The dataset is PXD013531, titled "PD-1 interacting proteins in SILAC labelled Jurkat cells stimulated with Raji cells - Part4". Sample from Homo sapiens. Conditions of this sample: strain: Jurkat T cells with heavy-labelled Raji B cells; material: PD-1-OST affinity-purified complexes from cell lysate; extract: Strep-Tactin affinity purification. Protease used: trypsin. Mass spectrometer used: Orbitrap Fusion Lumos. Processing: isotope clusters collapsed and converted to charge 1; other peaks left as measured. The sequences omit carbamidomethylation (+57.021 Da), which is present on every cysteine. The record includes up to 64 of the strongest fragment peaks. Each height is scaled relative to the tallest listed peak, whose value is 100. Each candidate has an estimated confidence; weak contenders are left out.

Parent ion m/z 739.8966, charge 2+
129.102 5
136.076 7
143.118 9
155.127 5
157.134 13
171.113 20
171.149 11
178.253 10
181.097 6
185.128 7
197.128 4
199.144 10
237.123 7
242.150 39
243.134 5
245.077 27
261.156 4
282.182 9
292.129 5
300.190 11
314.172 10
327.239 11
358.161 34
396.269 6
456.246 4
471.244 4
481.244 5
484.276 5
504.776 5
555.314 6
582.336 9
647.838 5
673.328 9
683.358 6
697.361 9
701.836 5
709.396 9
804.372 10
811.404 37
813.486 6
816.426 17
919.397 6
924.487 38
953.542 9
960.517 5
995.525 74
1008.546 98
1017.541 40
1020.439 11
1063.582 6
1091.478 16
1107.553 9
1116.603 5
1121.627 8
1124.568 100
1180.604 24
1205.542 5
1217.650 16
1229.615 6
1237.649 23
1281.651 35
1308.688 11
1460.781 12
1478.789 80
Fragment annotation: 143.12 is a(2) | 155.13 is y(1) | 171.11 is b(2) | 242.15 is b(3) | 314.17 is internal AIE | 396.27 is y(3) | 484.28 is b(5) | 555.31 is b(6) | 582.34 is y(5) | 697.36 is y(6) | 811.40 is y(7) | 924.49 is y(8) | 995.53 is y(9) | 1124.57 is y(10) | 1237.65 is y(11) | 1308.69 is y(12) | 1478.79 is precursor
Proposed peptides:
1. VAAIEALNDGELQK[Label:13C(6)15N(2)] 90%
Chemical formula: C57[13C]6H107N15[15N]2O23
Theoretical neutral mass: 1477.7868 Da
Error: -5.5 ppm
Explained intensity: 45%
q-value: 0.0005
Precursor neutral mass: 1477.779 Da
Residues the ladder does not order: V1-A2, G10-E11, L12-Q13